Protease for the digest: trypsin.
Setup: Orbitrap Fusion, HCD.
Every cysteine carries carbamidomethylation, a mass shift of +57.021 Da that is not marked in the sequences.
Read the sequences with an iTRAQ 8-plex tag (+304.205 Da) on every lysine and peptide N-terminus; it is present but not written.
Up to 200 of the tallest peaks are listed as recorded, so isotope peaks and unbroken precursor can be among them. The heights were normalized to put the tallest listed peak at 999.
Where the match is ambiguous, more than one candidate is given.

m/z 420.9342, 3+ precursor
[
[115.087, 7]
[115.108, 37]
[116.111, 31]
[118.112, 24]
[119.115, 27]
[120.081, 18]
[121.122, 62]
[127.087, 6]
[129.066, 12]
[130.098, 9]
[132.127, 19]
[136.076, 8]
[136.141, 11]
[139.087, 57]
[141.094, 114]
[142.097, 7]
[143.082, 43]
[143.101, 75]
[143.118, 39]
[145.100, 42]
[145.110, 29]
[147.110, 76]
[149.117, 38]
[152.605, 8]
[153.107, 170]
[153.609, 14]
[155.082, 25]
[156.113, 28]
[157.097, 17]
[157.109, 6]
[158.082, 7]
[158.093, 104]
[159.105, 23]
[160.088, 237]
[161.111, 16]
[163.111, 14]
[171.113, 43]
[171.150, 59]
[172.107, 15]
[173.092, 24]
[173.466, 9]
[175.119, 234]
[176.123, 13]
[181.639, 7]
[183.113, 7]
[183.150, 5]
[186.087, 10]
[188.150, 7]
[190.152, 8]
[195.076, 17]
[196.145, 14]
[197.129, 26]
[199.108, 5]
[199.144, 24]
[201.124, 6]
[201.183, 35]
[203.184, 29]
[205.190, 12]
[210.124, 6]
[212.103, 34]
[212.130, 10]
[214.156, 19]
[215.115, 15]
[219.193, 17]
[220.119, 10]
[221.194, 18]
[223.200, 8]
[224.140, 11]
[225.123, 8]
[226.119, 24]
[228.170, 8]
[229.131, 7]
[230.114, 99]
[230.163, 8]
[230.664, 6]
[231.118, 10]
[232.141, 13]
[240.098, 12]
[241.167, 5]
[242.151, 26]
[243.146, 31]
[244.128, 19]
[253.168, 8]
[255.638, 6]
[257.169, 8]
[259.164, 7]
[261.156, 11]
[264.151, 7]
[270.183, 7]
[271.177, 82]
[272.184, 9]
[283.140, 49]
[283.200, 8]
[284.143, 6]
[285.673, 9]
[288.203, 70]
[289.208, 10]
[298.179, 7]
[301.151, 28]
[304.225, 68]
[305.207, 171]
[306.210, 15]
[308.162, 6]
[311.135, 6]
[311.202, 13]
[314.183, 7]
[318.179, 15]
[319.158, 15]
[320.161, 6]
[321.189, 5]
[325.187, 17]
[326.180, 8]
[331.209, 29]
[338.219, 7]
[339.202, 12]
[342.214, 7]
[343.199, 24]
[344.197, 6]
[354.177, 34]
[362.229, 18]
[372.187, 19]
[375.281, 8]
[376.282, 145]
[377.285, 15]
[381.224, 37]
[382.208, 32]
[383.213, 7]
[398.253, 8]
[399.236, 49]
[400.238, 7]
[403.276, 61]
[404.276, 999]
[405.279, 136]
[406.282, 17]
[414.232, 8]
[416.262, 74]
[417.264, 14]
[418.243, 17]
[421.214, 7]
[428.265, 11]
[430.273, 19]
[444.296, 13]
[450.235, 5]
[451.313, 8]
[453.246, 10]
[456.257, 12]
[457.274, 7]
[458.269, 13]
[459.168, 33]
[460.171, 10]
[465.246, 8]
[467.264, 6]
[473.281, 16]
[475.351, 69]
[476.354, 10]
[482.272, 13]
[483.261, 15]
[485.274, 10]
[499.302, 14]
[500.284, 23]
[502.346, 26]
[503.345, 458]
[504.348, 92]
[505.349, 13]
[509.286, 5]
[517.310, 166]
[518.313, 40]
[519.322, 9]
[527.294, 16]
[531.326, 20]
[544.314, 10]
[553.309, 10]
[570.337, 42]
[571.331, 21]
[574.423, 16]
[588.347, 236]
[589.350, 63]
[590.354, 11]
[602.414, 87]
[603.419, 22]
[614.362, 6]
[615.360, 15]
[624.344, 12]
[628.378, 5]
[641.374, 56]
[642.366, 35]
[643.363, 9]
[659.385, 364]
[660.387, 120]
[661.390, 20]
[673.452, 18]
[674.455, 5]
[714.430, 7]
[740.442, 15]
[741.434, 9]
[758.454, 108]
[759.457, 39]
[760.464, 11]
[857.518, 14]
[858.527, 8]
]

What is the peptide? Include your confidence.
VVVAATQLR - firm

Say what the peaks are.
503.345 (b2); 659.385 (y6); 588.347 (y5); 175.119 (y1); 517.310 (y4); 376.282 (a1); 660.387 (y6 iso1); 758.454 (y7); 158.093 (y1-NH3); 230.114 (internal TQ); 504.348 (b2 iso1); 602.414 (b3); 271.177 (y2-NH3); 416.262 (y3); 288.203 (y2); 475.351 (a2); 589.350 (y5 iso1); 121.122 (reporter); 171.150 (internal VV-CO); 641.374 (y6-H2O); 399.236 (y3-NH3); 283.140 (internal ATQ-H2O); 171.113 (internal VA); 143.082 (internal AA); 570.337 (y5-H2O); 518.313 (y4 iso1); 759.457 (y7 iso1); 143.118 (internal VA-CO); 115.108 (reporter); 212.103 (internal TQ-H2O); 116.111 (reporter); 301.151 (internal ATQ); 119.115 (reporter); 242.151 (internal QL); 155.082 (internal AT-H2O); 199.144 (internal VV); 173.092 (internal AT); 226.119 (internal AAT-H2O); 343.199 (internal TQL); 118.112 (reporter); 500.284 (y4-NH3); 603.419 (b3 iso1); 661.390 (y6 iso2); 372.187 (internal AATQ); 244.128 (internal AAT); 214.156 (internal QL-CO); 673.452 (b4); 325.187 (internal TQL-H2O); 574.423 (a3); 377.285 (a1 iso1); 740.442 (y7-H2O); 499.302 (y4-H2O); 417.264 (y3 iso1); 857.518 (y8); 505.349 (b2 iso2); 176.123 (y1 iso1); 590.354 (y5 iso2); 760.464 (y7 iso2); 476.354 (a2 iso1); 289.208 (y2 iso1); 231.118 (internal TQ iso1); 285.673 (y5-H2O^2); 741.434 (y7-NH3); 414.232 (internal ATQL); 398.253 (y3-H2O); 858.527 (y8 iso1); 400.238 (y3-NH3 iso1); 270.183 (internal VVA); 115.087 (internal AA-CO); 284.143 (internal ATQ-H2O iso1); 157.109 (y1-H2O); 321.189 (y6-H2O^2); 674.455 (b4 iso1)

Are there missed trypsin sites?
Count: 0.

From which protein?
Reticulon (A0A8D0SI89), residues 421 to 429 (not unique: other genes encoding it, 41).

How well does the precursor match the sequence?
Theoretical m/z 420.9362; mass error -4.8 ppm.

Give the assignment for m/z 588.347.
Ion y5 is the peak at m/z 588.347: the last 5 residues (ATQLR), charge 1+.